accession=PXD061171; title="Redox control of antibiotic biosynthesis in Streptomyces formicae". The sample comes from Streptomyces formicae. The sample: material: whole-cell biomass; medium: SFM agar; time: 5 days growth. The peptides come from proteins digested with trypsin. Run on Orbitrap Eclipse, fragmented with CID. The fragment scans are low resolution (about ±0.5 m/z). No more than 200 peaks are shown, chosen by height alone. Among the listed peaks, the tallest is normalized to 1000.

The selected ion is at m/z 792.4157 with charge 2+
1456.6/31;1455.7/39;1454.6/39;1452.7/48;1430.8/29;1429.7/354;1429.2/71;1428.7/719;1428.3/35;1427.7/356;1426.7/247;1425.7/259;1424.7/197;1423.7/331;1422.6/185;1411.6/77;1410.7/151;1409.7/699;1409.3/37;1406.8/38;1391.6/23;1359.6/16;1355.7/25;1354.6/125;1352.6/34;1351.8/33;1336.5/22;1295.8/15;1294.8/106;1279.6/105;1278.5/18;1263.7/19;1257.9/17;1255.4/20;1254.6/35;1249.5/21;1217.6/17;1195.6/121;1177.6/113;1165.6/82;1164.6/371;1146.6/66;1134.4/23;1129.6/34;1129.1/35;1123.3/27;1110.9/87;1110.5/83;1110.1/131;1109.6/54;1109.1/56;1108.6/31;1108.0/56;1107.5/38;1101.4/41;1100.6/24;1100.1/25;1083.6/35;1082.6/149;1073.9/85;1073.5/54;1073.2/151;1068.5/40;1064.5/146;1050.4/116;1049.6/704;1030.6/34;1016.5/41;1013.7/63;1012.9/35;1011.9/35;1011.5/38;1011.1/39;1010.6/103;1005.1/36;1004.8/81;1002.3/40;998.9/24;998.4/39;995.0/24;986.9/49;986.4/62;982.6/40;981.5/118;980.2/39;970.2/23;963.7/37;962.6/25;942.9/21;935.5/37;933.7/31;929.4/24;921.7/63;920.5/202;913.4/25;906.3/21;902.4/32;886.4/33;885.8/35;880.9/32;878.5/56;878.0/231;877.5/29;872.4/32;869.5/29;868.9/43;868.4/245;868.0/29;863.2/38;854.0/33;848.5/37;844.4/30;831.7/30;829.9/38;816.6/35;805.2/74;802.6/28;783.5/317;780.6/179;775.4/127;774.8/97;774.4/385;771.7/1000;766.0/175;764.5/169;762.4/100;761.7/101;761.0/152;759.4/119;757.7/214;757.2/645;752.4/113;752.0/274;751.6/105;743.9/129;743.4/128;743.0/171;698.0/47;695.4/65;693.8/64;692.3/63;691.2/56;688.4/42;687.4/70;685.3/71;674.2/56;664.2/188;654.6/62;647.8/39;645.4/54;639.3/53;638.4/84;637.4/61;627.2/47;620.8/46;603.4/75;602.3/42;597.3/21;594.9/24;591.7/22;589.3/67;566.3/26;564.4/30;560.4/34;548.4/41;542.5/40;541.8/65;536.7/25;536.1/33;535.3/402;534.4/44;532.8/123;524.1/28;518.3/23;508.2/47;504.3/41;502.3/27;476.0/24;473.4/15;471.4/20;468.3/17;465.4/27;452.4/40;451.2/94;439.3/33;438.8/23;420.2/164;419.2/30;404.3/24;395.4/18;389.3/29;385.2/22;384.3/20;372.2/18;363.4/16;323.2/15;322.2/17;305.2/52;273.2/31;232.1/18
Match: [+304.2071]-DDEGFLTIVDR
Reliability: 99%
PTMs: a TMTpro tag on the N-terminus; Molecular formula: C63[13C]7H111N15[15N]2O24; Precursor mass error: +0.3 ppm; Explained intensity: 26%; Backbone bonds with an ion: 9 of 10; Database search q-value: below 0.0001; From protein: Long-chain-fatty-acid--CoA ligase (KY5_7307, A0A291QLK2); Protein positions: 391-401; Taxon: Streptomyces formicae; Measured neutral mass: 1582.817 Da; Residues whose order the peaks leave open: G4-F5
Identified fragments:
mz,ion
389.3,y3
420.2,b1
502.3,y4
535.3,b2
536.1,b2 iso1
603.4,y5
664.2,b3
783.5,parent-H2O++
868.4,b5
920.5,y8
921.7,y8 iso1
981.5,b6
982.6,b6 iso1
1049.6,y9
1050.4,y9 iso1
1064.5,b7-H2O
1082.6,b7
1083.6,b7 iso1
1146.6,y10-H2O
1164.6,y10
1165.6,y10 iso1
1177.6,b8-H2O
1195.6,b8
1294.8,b9
1295.8,b9 iso1
1409.7,b10
1410.7,b10 iso1